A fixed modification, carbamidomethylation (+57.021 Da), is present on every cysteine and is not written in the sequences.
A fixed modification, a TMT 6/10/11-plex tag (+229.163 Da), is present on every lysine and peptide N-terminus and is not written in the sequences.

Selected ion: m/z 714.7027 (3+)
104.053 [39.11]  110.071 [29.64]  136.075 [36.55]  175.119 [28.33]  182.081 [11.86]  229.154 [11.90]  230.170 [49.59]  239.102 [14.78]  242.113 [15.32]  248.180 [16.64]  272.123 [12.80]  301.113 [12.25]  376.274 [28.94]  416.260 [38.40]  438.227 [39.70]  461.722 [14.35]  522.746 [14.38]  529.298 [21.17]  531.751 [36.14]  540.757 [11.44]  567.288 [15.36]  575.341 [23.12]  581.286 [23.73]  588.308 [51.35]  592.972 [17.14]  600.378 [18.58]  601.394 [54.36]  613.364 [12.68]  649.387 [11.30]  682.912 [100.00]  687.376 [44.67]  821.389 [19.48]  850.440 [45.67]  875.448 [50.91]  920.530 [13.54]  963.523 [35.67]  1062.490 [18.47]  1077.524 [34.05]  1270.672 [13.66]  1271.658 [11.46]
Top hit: VEM(+15.99)SETGTVLYVGDGIAR
Est. probability: 0.90
Other possibilities: none close
Modifications: oxidation on M3
Chemical formula: C89[13C]4H153N22[15N]O32S
Share of listed intensity explained: 38%
Backbone bonds with an ion: 7 of 17
Source protein: ATP synthase subunit alpha (atpA, A0A6P1ZNI9)
Organism: Oceanidesulfovibrio marinus
Annotated peaks: 175.119 = y(1), 416.260 = y(4), 588.308 = y(6), 687.376 = y(7), 850.440 = y(8), 963.523 = y(9), 821.389 = b(5), 1062.490 = b(8)-H2O, 272.123 = internal VGD, 104.053 = imm(M), 136.075 = imm(Y), 230.170 = whole tag

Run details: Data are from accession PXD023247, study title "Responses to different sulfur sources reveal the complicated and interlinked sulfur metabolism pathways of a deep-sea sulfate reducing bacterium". Organism of origin: Oceanidesulfovibrio marinus. Sample conditions: run type: fraction series; strain: CS1; material: cells. Proteins were cut into peptides with trypsin. Instrument: Q Exactive Plus (fragmentation by HCD).